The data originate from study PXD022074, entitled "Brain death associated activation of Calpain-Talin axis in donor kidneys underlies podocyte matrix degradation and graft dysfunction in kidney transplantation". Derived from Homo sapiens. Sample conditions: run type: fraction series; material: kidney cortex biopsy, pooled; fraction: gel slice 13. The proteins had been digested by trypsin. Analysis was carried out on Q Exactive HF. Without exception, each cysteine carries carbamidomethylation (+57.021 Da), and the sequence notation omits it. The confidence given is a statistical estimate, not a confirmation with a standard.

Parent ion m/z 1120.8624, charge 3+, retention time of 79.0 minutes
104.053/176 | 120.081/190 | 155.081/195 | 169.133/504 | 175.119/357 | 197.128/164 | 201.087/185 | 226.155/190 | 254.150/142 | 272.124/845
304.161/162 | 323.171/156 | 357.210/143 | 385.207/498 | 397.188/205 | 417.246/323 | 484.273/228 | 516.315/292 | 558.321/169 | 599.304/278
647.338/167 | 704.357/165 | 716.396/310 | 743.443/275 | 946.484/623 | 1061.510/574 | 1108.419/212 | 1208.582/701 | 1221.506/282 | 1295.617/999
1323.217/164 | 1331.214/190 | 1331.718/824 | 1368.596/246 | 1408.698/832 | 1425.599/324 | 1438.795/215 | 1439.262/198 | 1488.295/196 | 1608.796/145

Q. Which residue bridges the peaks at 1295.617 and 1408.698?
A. The spacing of 113.081 matches leucine or isoleucine (L/I), whose residue mass is 113.084.

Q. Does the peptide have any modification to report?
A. No, none.

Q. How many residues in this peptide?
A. 29 residues long.

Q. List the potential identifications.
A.
  DDMTCVKEEIFGPVMSILSFDTEAEVLER (99%)

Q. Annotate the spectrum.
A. 104.053 is imm(M), 120.081 is imm(F), 155.081 is internal GP, 169.133 is internal PV-28, 175.119 is y1, 197.128 is internal PV, 201.087 is internal EA, 254.150 is internal GPV, 304.161 is y2, 417.246 is y3, 516.315 is y4, 716.396 is y6, 946.484 is y8, 1061.510 is y9, 1108.419 is b9, 1208.582 is y10, 1221.506 is b10, 1295.617 is y11, 1368.596 is b11, 1408.698 is y12, 1425.599 is b12, 1608.796 is y14

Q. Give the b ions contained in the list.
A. b9, b10, b11 and b12.

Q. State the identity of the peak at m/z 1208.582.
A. The peak at m/z 1208.582 is assigned to y10, which represents the last 10 residues (FDTEAEVLER), charge 1+.

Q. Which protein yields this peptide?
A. 4-trimethylaminobutyraldehyde dehydrogenase (ALDH9A1, P49189), residues 383 to 411.

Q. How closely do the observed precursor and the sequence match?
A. Compared with the calculated m/z (1120.8610), the error amounts to +1.3 ppm.